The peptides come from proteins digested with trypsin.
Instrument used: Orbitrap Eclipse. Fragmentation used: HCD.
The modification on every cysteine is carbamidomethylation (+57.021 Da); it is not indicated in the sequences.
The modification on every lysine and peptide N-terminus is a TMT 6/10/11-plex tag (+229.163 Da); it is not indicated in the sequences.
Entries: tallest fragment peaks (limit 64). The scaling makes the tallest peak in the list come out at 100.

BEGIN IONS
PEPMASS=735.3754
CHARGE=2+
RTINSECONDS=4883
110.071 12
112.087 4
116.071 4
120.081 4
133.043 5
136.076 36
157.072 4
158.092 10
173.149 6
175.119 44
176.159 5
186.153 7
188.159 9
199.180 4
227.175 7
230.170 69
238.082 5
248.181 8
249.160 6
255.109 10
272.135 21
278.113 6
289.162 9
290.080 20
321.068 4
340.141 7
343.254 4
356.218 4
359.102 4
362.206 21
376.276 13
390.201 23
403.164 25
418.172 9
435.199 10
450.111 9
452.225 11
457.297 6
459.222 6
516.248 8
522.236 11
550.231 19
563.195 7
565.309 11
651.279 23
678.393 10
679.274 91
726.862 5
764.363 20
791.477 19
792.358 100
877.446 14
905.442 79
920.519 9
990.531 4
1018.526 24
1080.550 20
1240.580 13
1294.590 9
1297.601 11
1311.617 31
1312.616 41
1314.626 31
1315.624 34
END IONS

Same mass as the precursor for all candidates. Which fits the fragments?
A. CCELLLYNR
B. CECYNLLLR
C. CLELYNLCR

Which one? A, CCELLLYNR.

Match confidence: confident, 99%
Annotated peaks:
175.119 → y1
289.162 → y2
452.225 → y3
565.309 → y4
678.393 → y5
791.477 → y6
920.519 → y7
1080.550 → y8
390.201 → b1
550.231 → b2
679.274 → b3
792.358 → b4
905.442 → b5
1018.526 → b6
158.092 → y1-NH3
272.135 → y2-NH3
435.199 → y3-NH3
362.206 → a1
522.236 → a2
651.279 → a3
764.363 → a4
877.446 → a5
990.531 → a6
726.862 → precursor-NH3²⁺
199.180 → internal-LL-CO
227.175 → internal-LL
278.113 → internal-YN
290.080 → internal-CE
356.218 → internal-ELL
403.164 → internal-CEL
516.248 → internal-CELL
112.087 → imm. R-NH3
133.043 → imm. C(cam)
136.076 → imm. Y
230.170 → intact tag